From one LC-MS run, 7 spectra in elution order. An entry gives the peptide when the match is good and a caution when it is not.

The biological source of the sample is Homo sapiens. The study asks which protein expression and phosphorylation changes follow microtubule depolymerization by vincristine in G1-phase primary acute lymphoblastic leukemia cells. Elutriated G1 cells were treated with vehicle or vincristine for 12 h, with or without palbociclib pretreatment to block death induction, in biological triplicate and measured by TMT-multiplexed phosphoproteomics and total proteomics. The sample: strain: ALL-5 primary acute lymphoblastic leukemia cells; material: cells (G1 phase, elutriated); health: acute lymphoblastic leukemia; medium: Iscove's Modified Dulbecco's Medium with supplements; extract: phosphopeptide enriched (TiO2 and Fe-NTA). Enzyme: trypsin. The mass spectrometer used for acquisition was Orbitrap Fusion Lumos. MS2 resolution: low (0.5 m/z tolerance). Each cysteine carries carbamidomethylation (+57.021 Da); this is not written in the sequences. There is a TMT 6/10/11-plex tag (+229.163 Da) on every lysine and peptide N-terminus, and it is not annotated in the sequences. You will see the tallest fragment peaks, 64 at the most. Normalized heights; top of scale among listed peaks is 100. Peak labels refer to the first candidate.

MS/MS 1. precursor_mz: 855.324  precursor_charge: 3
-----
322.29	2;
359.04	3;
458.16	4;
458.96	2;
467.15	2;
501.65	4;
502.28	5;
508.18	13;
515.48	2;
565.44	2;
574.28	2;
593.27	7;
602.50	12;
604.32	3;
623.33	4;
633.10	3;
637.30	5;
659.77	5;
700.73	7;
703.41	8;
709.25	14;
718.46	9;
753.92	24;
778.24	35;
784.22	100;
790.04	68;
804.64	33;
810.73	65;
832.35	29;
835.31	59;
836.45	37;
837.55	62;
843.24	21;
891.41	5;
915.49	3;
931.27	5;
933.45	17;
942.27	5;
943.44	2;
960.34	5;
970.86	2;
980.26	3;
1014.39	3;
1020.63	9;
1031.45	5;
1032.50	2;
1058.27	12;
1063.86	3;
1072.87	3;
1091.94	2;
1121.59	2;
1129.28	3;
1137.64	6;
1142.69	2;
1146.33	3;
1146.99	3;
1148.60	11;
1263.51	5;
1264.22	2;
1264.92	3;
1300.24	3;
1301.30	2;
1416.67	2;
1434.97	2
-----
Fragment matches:
y2 +M[Oxidation]R 322.29
y4 +GE 508.18
y5 +E 637.30
y7 +SS[Phospho] 891.41
y8 +S[Phospho] 1058.27
y9 +A 1129.28
y16++ 931.27
b2 +EV 458.16
b5 +GST 703.41
b7 +ET 933.45
b8 +S 1020.63
b9 +Q 1148.60
b10 +D 1263.51
b12++ +GD 718.46
b13++ +A 753.92
b14++ +S[Phospho] 837.55
y8-H3PO4 960.34
y9-H3PO4 1031.45
y12-H3PO4++ 659.77
b19-H3PO4++ 1072.87
b4 or y11-H3PO4++ 602.50
b6 or b15-H3PO4++ 832.35
y9-H3PO4 M+1 1032.50
Peptide candidates:
1. EVGSTETSQDGDAS[Phospho]SS[Phospho]EGEM[Oxidation]R - 50%
2. EVGSTETSQDGDAS[Phospho]S[Phospho]SEGEM[Oxidation]R - 25%
3. EVGSTETSQDGDASS[Phospho]S[Phospho]EGEM[Oxidation]R - 20%
The site of the modification is ambiguous.

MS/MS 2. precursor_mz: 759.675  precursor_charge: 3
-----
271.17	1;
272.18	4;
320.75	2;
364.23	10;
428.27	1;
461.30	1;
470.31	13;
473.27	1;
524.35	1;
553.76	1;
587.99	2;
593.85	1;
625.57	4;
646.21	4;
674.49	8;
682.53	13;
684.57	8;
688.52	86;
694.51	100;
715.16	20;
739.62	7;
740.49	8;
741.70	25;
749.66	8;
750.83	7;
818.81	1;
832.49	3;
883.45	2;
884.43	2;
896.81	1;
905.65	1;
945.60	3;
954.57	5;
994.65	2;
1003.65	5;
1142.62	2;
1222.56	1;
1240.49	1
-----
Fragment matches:
y2 +PR 272.18
y6++ 364.23
y8++ +PD 470.31
y11++ +PSS[Phospho] 646.21
y12++ +G 674.49
y12-H3PO4++ 625.57
b3-H3PO4 473.27
b5-H3PO4 688.52
b7-H3PO4 832.49
b11-H3PO4 1240.49
b17-H3PO4++ 954.57
b17-H2O++ 994.65
Peptide candidates:
1. S[Phospho]SSQSGSGPSS[Phospho]PDSVLRPR - 25%
2. SSS[Phospho]QSGSGPSS[Phospho]PDSVLRPR - 25%
3. SS[Phospho]SQSGSGPSS[Phospho]PDSVLRPR - 25%
4. SSSQS[Phospho]GSGPSS[Phospho]PDSVLRPR - 10%
The site of the modification is ambiguous.

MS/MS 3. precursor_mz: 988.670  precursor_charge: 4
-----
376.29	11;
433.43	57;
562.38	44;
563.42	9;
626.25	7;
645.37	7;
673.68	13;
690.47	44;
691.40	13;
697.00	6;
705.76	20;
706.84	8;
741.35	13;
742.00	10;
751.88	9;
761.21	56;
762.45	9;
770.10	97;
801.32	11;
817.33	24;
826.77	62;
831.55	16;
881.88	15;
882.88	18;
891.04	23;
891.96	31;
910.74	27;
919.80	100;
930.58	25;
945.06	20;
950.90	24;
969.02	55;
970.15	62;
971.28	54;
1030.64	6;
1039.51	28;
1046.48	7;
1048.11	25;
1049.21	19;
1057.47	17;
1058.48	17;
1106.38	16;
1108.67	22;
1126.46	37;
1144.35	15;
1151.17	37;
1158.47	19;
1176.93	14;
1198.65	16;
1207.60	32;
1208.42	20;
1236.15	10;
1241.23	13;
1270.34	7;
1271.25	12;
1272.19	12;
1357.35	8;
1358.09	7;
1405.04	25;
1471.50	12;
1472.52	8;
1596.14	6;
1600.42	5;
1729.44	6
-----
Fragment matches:
y1 +K 376.29
y2 +G 433.43
y3 +E 562.38
y4 +Q 690.47
y5 +A 761.21
y10++ 626.25
y12++ +AC 741.35
y13++ +G 770.10
y14++ +I 826.77
y15++ +E 891.04
y18++ +EQG 1048.11
y20++ +EQ 1176.93
y21++ +E 1241.23
y24++ +PTE 1405.04
b5 645.37
b9 1057.47
b10 +S 1144.35
b13 +PTE 1471.50
b14 +E 1600.42
b20++ 1151.17
b21++ +I 1207.60
b22++ +G 1236.15
b29++ 1596.14
y8-H2O 1030.64
b7-H3PO4 801.32
b10-H3PO4 1046.48
b10-H2O 1126.46
b17-H3PO4++ 945.06
b21-H3PO4++ 1158.47
b21-H2O++ 1198.65
y7 or y16++ 919.80
y3 M+1 563.42
y4 M+1 691.40
b13 M+1 1472.52
Peptide candidates:
1. EGGGDS[Phospho]SASSPTEEEQEQGEIGACSDEGTAQEGK - 40%
2. EGGGDSS[Phospho]ASSPTEEEQEQGEIGACSDEGTAQEGK - 30%
3. EGGGDSSASS[Phospho]PTEEEQEQGEIGACSDEGTAQEGK - 15%
4. EGGGDSSAS[Phospho]SPTEEEQEQGEIGACSDEGTAQEGK - 10%
The site of the modification is ambiguous.

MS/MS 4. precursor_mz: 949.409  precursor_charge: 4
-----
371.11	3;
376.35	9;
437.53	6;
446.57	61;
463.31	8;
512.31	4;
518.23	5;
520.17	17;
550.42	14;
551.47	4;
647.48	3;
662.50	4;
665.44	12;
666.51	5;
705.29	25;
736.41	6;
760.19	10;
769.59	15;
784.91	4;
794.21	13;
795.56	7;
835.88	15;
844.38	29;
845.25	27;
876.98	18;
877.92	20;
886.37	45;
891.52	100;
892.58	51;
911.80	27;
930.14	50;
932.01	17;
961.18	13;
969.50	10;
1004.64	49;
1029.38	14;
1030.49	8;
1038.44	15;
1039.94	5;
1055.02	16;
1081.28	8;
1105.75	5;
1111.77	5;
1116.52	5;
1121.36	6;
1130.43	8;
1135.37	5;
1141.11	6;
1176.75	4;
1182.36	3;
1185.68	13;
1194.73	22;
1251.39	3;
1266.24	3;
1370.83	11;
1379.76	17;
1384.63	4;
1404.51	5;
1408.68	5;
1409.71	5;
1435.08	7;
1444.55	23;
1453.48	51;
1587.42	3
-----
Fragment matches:
y1 +K 376.35
y2 +S 463.31
y3 +S 550.42
y4 +D 665.44
y6 +PE 891.52
y6++ 446.57
y7 +F 1038.44
y7++ 520.17
y11 1408.68
y15++ 911.80
b4 760.19
b8 1182.36
b10 +SD 1384.63
b13++ +SDT 844.38
b4-H3PO4 662.50
b11-H2O 1453.48
y5 or b12++ 794.21
y3 M+1 551.47
y4 M+1 666.51
y6 M+1 892.58
y11 M+1 1409.71
Peptide candidates:
1. T[Phospho]DSFSSM[Oxidation]TSDSDTTSPTGQQPSDAFPEDSSK - 25%
2. TDS[Phospho]FSSM[Oxidation]TSDSDTTSPTGQQPSDAFPEDSSK - 25%
3. TDSFS[Phospho]SM[Oxidation]TSDSDTTSPTGQQPSDAFPEDSSK - 15%
4. TDSFSS[Phospho]M[Oxidation]TSDSDTTSPTGQQPSDAFPEDSSK - 10%
The site of the modification is ambiguous.

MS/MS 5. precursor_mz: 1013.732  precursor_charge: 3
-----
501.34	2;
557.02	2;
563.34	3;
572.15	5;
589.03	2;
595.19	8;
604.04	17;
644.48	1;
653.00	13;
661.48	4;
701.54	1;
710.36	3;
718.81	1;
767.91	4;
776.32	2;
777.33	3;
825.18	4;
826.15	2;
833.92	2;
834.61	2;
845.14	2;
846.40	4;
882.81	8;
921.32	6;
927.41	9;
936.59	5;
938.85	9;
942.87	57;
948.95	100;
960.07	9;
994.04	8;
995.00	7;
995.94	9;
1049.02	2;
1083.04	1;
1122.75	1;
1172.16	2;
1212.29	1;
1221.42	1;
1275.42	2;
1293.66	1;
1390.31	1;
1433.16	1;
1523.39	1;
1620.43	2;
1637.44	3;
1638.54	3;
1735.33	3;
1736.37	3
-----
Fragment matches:
y10++ 653.00
y11++ +D 710.36
y12++ +D 767.91
y13++ +D 825.18
y14++ +D 882.81
y14+++ 589.03
b3 +GVD 501.34
b5 +FE 777.33
y10-H3PO4++ 604.04
y11-H3PO4++ 661.48
y14-H3PO4++ 833.92
y16-H2O++ 995.94
b6-H3PO4 846.40
b6-NH3 927.41
b13-H3PO4 1637.44
b13-H3PO4 M+1 1638.54
Peptide candidates:
1. GVDFES[Phospho]SEDDDDDPFM[Oxidation]NTS[Phospho]SLRR - 25%
2. GVDFES[Phospho]SEDDDDDPFM[Oxidation]NTSS[Phospho]LRR - 25%
3. GVDFESS[Phospho]EDDDDDPFM[Oxidation]NTS[Phospho]SLRR - 20%
4. GVDFESS[Phospho]EDDDDDPFM[Oxidation]NTSS[Phospho]LRR - 20%
The site of the modification is ambiguous.

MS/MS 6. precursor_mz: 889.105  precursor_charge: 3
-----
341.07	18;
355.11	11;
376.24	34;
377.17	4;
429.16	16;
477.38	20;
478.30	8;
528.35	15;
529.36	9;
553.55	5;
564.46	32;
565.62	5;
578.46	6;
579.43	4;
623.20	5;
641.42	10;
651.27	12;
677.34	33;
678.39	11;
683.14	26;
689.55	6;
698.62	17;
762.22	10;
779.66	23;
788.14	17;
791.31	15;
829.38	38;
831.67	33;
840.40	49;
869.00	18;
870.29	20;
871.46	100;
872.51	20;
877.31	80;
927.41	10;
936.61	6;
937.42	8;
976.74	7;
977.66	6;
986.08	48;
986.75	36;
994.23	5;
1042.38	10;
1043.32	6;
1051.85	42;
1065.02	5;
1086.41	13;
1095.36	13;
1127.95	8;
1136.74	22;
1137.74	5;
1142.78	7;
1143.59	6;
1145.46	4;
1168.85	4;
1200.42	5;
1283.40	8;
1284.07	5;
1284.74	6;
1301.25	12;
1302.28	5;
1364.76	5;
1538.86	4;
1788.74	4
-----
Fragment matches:
y1 +K 376.24
y2 +T 477.38
y3 +S 564.46
y4 +L 677.34
y11 1364.76
y11++ 683.14
y13++ +GT 762.22
y16++ +TTE 927.41
b10 1200.42
b16 1788.74
b19++ +TVL 1051.85
b21++ +ST 1145.46
b11-H2O 1283.40
b17-H2O++ 936.61
b18-H2O++ 986.08
b19-H2O++ 1042.38
b21-H2O++ 1136.74
b11++ or b12-H3PO4++ 651.27
y15++ or y6 877.31
b20-H2O++ or b20-NH3++ 1086.41
b20++ or y19-H2O++ 1095.36
y1 M+1 377.17
y2 M+1 478.30
y3 M+1 565.62
y4 M+1 678.39
Peptide candidates:
1. AASADS[Phospho]TTEGTPADGFTVLSTK - 45%
2. AAS[Phospho]ADSTTEGTPADGFTVLSTK - 35%
3. AASADST[Phospho]TEGTPADGFTVLSTK - 5%
The site of the modification is ambiguous.

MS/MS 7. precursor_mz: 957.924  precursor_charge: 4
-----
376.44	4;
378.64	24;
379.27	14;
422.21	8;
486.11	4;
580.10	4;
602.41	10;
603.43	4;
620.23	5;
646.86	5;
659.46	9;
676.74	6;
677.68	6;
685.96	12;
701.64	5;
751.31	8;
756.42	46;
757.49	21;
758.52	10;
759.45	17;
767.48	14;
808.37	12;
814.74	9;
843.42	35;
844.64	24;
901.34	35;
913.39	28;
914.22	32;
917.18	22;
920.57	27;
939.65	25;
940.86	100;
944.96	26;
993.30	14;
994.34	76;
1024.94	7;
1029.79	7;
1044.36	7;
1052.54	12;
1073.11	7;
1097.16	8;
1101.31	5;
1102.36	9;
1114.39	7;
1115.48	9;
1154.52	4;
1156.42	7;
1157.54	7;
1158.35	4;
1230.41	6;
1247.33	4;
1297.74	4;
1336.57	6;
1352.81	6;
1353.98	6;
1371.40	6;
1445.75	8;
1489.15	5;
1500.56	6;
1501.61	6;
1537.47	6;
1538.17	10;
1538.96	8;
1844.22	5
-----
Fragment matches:
y1 +K 376.44
y3 +PE 602.41
y4 +G 659.46
y5 +P 756.42
y5++ 378.64
y6 +S 843.42
y6++ 422.21
y12++ 767.48
y16++ 993.30
y19++ +GSA 1101.31
y21++ +EE 1230.41
b8 1156.42
b10++ +TL 685.96
b26++ 1537.47
y15-H2O++ 940.86
y16-H3PO4++ 944.96
b15-H2O++ 913.39
b16-H3PO4++ 917.18
y14++ or y15-H3PO4++ 901.34
y3 M+1 603.43
y5 M+1 757.49
Peptide candidates:
1. ALS[Phospho]EEMADTLEEGSASPTS[Phospho]PDYSLDSPGPEK - 25%
2. ALSEEMADT[Phospho]LEEGSASPTS[Phospho]PDYSLDSPGPEK - 15%
3. ALSEEMADTLEEGSAS[Phospho]PTS[Phospho]PDYSLDSPGPEK - 10%
4. ALS[Phospho]EEMADTLEEGSAS[Phospho]PTSPDYSLDSPGPEK - 5%
The site of the modification is ambiguous.